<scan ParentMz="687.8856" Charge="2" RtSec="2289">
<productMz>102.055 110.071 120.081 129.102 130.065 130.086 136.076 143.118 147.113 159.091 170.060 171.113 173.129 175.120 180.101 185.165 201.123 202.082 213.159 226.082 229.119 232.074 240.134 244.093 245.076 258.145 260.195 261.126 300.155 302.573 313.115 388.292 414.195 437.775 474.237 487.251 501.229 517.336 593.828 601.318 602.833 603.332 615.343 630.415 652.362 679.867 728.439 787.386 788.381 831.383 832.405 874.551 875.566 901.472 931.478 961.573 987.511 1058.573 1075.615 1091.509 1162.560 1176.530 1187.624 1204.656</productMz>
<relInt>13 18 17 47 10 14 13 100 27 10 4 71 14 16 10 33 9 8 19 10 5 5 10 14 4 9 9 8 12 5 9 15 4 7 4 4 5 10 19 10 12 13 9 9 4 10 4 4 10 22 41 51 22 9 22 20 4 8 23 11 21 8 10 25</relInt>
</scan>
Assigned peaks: 102.055 immonium E | 120.081 immonium F | 129.102 y1-H2O | 130.086 y1-NH3 | 143.118 a2 | 147.113 y1 | 171.113 b2 | 201.123 int(VE-CO) | 202.082 int(NS) | 226.082 int(EN-H2O) | 229.119 int(VE) | 240.134 int(EK-H2O) | 244.093 int(EN) | 258.145 int(EK) | 260.195 y2 | 300.155 b3 | 388.292 y3 | 414.195 b4 | 437.775 y7^2+ | 501.229 b5 | 517.336 y4 | 593.828 y10-H2O^2+ | 602.833 y10^2+ | 603.332 y10^2+ M+1 | 630.415 y5 | 652.362 y11^2+ | 728.439 int(PFLEKL) | 874.551 y7 | 961.573 y8 | 1058.573 y9-NH3 | 1075.615 y9 | 1187.624 y10-NH3 | 1204.656 y10
Assignment: AVENSPFLEKLK, 99%
Modifications: none | Molecular formula: C63H103N15O19 | Calculated monoisotopic mass: 1373.7555 Da | Mass error: +0.9 ppm | Share of listed intensity explained: 61% | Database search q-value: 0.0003 | Neutral mass: 1373.757 Da | Residues the ladder does not order: P6-F7

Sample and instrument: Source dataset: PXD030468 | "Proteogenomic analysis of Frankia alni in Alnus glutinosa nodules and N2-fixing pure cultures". Proteogenomic comparison of the nitrogen-fixing actinobacterium Frankia alni in symbiosis (Alnus glutinosa root nodules, 21 days after inoculation) with nitrogen-replete pure cultures grown on propionate and ammonium. Proteins were quantified by spectral counting to find those more or less abundant in nodules. Recorded for this sample: organism: Frankia alni; strain: ACN14a. enzyme=trypsin. The spectra were recorded on Q Exactive HF.